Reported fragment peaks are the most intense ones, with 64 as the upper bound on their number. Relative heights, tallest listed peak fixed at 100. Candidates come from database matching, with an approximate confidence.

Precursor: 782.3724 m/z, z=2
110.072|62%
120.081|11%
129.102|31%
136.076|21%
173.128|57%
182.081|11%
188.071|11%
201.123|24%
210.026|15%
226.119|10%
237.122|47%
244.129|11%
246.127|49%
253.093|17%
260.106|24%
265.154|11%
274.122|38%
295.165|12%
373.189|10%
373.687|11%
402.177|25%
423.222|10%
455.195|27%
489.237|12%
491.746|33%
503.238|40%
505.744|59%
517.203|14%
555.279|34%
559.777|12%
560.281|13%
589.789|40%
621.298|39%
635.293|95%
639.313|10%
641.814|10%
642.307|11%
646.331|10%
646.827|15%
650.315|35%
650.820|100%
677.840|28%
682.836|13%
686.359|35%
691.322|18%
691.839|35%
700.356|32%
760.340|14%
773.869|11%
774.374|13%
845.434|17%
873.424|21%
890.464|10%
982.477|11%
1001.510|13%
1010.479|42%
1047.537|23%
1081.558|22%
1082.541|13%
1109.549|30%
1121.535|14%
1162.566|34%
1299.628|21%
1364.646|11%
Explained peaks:
| m/z | ion |
|---|---|
| 182.08 | y1 +Y |
| 295.17 | y2 +L |
| 455.20 | y3 +C(+57.02) |
| 691.32 | y5 +HV |
| 1047.54 | y8 +SRI |
| 1162.57 | y9 +D |
| 1299.63 | y10 +H |
| 650.32 | y10²⁺ |
| 402.18 | b3 +TYH |
| 517.20 | b4 +D |
| 760.34 | b6 +SR |
| 873.42 | b7 +I |
| 1010.48 | b8 +H |
| 505.74 | b8²⁺ |
| 1109.55 | b9 +V |
| 555.28 | b9²⁺ |
| 635.29 | b10²⁺ +C(+57.02) |
| 691.84 | b11²⁺ +L |
| 1364.65 | b11-H2O |
| 682.84 | b11-H2O²⁺ |
| 237.12 | a2 |
| 1081.56 | a9 |
| 246.13 | int(C(+57.02)L-CO) |
| 253.09 | int(HD) |
| 260.11 | int(VC(+57.02)) |
| 274.12 | int(C(+57.02)L) |
| 373.19 | int(VC(+57.02)L) |
| 110.07 | H immonium |
| 136.08 | Y immonium |
Best hit: TYHDSRIHVC(+57.02)LY (99%)
PTMs: carbamidomethylation on C10 | Calculated monoisotopic mass: 1562.7300 Da | Precursor error: +0.2 ppm | Explained intensity: 54% | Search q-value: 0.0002 | Observed mass: 1562.730 Da

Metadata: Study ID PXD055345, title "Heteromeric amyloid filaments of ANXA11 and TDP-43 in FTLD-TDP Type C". Organism(s): Homo sapiens. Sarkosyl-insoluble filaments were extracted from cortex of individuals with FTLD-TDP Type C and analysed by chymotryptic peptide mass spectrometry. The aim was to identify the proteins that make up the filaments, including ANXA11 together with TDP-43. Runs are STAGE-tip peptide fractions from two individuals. Proteolysis was carried out with chymotrypsin. Fragmentation: HCD; instrument: Q Exactive Plus.